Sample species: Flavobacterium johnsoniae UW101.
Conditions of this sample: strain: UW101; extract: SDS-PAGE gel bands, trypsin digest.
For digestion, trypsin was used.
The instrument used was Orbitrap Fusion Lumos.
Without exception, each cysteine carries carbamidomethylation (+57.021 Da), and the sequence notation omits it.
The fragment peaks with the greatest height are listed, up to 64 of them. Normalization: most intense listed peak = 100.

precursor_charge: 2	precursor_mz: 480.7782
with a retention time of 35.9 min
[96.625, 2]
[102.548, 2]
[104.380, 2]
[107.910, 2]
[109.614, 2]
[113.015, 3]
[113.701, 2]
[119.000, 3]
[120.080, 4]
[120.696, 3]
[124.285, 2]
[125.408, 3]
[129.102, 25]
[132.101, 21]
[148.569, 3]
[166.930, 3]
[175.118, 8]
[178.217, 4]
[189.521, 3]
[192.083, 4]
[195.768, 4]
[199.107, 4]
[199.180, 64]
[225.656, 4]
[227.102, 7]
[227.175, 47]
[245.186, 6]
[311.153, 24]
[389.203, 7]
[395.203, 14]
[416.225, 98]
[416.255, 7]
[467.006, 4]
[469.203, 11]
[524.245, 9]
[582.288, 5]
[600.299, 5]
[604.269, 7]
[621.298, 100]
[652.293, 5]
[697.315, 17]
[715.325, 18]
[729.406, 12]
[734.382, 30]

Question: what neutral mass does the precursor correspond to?
959.542 Da; that is (m/z − 1.00728) times 2.

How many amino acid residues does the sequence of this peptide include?
Residue count: 8.

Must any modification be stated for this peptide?
Modifications to report: none.

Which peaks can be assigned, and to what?
175.118: y1; 395.203: y3; 524.245: y4; 621.298: y5; 311.153: y5^2; 734.382: y6; 227.175: b2; 604.269: y5-NH3; 199.180: a2; 199.107: int. PE-CO; 227.102: int. PE

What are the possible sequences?
LIIPEYGR
Confidence in the match: 0.99
Close rivals: none found

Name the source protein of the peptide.
DUF4290 domain-containing protein (Fjoh_0132, A5FNP9), residues 26 to 33.

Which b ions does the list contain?
b2.